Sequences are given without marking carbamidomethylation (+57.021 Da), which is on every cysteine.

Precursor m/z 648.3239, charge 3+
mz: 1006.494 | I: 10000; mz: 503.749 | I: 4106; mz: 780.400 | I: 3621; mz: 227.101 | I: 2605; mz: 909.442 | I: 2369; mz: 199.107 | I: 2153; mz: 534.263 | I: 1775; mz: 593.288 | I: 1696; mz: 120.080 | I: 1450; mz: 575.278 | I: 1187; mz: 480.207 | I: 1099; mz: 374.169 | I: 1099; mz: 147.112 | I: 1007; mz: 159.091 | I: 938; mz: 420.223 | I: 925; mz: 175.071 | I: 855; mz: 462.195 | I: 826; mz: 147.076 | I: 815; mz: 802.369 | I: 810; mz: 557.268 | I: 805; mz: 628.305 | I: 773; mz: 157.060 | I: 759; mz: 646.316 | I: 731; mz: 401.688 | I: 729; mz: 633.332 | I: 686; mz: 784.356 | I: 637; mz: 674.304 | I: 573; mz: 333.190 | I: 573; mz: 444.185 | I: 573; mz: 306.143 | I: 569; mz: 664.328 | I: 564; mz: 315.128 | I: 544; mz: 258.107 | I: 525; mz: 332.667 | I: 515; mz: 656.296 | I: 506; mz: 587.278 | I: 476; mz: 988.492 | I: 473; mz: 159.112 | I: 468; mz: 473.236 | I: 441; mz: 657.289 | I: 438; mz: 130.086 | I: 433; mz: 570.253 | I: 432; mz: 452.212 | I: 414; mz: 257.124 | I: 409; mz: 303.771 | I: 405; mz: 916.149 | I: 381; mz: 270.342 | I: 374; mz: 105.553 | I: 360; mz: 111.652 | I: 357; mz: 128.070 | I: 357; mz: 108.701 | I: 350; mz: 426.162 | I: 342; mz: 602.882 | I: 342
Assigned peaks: [(120.080, "Imm-F"), (130.086, "y1-NH3"), (147.076, "a2"), (147.112, "y1"), (157.060, "b2-H2O"), (159.091, "Imm-W"), (175.071, "b2"), (199.107, "PE-CO internal"), (227.101, "PE internal"), (258.107, "b3-H2O"), (306.143, "TGF internal"), (315.128, "b4-H2O"), (333.190, "y2"), (374.169, "PEF internal"), (420.223, "y3"), (452.212, "a5"), (462.195, "b5-H2O"), (473.236, "VPEF internal"), (480.207, "b5"), (503.749, "y8 2+"), (534.263, "y4"), (575.278, "b6-H2O"), (587.278, "PEFVN internal"), (593.288, "b6"), (633.332, "y5"), (646.316, "b7-H2O"), (664.328, "b7"), (780.400, "y6"), (909.442, "y7"), (988.492, "y8-H2O"), (1006.494, "y8")]
Likeliest peptide: SSTGFIASSVPEFVNSWK
Confidence: very high, 99%
Mods: none
Calculated monoisotopic mass: 1941.9472 Da
Explained intensity: 81%
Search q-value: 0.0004
Protein: Mucin-5AC-like (LOC116293413, A0A6P8HLS4)
Location: 1558-1575
Neutral mass: 1941.950 Da
Cleavage: one end was not made by the enzyme
Order taken from the database: T3-F5, S8-V10

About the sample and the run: Source species: Actinia fragacea. Sample details: extract: SDT buffer protein extract, trypsin digest. Digested with trypsin. Instrument = Q Exactive HF.